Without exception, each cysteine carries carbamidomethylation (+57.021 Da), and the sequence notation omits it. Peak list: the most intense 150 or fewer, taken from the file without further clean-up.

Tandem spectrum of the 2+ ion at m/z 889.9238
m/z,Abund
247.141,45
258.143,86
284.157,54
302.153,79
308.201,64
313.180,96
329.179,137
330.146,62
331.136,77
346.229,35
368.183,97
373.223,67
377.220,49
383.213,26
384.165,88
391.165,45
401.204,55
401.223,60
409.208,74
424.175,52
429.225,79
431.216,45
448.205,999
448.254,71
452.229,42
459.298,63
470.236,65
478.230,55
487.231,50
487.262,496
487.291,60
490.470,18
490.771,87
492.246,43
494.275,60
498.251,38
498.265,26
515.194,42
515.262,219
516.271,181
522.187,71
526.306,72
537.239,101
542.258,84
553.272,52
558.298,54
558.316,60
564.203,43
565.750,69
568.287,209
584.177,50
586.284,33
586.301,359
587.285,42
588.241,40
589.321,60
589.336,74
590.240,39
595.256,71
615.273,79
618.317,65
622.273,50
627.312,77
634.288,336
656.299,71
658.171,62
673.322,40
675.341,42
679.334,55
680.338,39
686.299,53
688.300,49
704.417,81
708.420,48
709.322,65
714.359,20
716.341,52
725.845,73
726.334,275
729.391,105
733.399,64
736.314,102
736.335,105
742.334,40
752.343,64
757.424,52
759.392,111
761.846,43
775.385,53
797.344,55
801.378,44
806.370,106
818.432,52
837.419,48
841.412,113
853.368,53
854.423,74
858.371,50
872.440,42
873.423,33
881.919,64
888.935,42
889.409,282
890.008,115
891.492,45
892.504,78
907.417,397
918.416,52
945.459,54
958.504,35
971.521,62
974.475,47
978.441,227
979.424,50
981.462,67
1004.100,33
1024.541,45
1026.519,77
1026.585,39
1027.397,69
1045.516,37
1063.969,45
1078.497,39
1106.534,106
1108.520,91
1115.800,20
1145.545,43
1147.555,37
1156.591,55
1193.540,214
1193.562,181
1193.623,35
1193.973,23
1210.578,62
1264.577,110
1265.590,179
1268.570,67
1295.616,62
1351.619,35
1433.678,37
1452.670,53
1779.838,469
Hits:
- SGLAWASQATATWN[Deamidated]GEK (confidence 0.90)
Monoisotopic mass: 1777.8271 Da; Precursor mass error: +3.3 ppm; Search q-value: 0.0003; Protein's organism: Caulobacter vibrioides; Precursor neutral mass: 1777.833 Da; Order not fixed by the main ion series: S1-L3, A11-T12, N14-K17
Interpreted peaks: 258.143 (b3); 329.179 (b4); 448.205 (y4); 515.262 (b5); 568.287 (b6-H2O); 586.301 (b6); 634.288 (y5); 673.322 (b7); 725.845 (y13²⁺); 752.343 (y14-H2O²⁺); 801.378 (b8); 806.370 (y7); 854.423 (b9-H2O); 872.440 (b9); 907.417 (y8); 978.441 (y9); 1026.519 (b11-H2O); 1106.534 (y10); 1145.545 (b12); 1193.540 (y11); 1264.577 (y12)

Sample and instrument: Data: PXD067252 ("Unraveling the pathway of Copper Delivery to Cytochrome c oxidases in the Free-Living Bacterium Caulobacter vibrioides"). Sample organism: Caulobacter vibrioides NA1000. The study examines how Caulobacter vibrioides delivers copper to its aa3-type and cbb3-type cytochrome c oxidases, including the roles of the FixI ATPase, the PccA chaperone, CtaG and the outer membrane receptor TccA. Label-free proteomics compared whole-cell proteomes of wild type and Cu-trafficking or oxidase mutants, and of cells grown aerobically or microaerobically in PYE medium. Conditions of this sample: strain: NA1000; material: whole cells. For digestion, trypsin was used. The measurements were made on timsTOF Pro.